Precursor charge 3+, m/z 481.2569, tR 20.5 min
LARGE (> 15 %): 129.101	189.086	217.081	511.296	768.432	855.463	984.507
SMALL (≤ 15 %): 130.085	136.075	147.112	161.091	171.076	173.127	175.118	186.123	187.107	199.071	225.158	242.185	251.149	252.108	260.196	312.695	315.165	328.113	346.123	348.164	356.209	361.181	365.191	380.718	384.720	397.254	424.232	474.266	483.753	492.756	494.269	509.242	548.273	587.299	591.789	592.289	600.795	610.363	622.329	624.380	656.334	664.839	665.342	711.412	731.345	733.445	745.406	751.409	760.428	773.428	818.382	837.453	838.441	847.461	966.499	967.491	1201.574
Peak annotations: 147.112 (y1 +K), 260.196 (y2 +L), 397.254 (y3 +H), 511.296 (y4 +N), 624.380 (y5 +L), 312.695 (y5++), 711.412 (y6 +S), 356.209 (y6++), 768.432 (y7 +G), 384.720 (y7++), 855.463 (y8 +S), 984.507 (y9 +E), 492.756 (y9++), 600.795 (y11++ +SE), 664.839 (y12++ +K), 242.185 (b2 +LK), 587.299 (b5 +SEE), 818.382 (b8 +SGS), 591.789 (b11++ +LNH), 129.101 (y1-H2O), 130.085 (y1-NH3), 494.269 (y4-NH3), 751.409 (y7-NH3), 837.453 (y8-H2O), 838.441 (y8-NH3), 966.499 (y9-H2O), 483.753 (y9-H2O++), 548.273 (y10-H2O++), 225.158 (b2-NH3), 189.086 (internal-SE-CO), 199.071 (internal-SE-H2O), 217.081 (internal-SE), 251.149 (internal-HL), 252.108 (internal-NH), 315.165 (internal-SLN), 328.113 (internal-SEE-H2O), 346.123 (internal-SEE), 365.191 (internal-LNH), 592.289 (b11++ isotope), 665.342 (y12++ isotope)
Call: LKSEESGSLNHLK
Reliability: 99%
Mods: none
Formula: C61H104N18O22
Share of listed intensity explained: 79%
Bonds covered: 11 of 12
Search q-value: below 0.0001
Source protein: Uncharacterized phage-associated protein (Fjoh_0921, A5FLG2)
Location: 15-27
Observed mass: 1440.749 Da

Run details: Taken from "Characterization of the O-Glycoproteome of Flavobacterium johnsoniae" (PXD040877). The origin of the sample is Flavobacterium johnsoniae UW101. Experimental condition: strain: UW101; material: soluble fraction; extract: SDS-PAGE gel bands, trypsin digest. Proteins were cut into peptides with trypsin. Acquisition instrument: Orbitrap Fusion Lumos.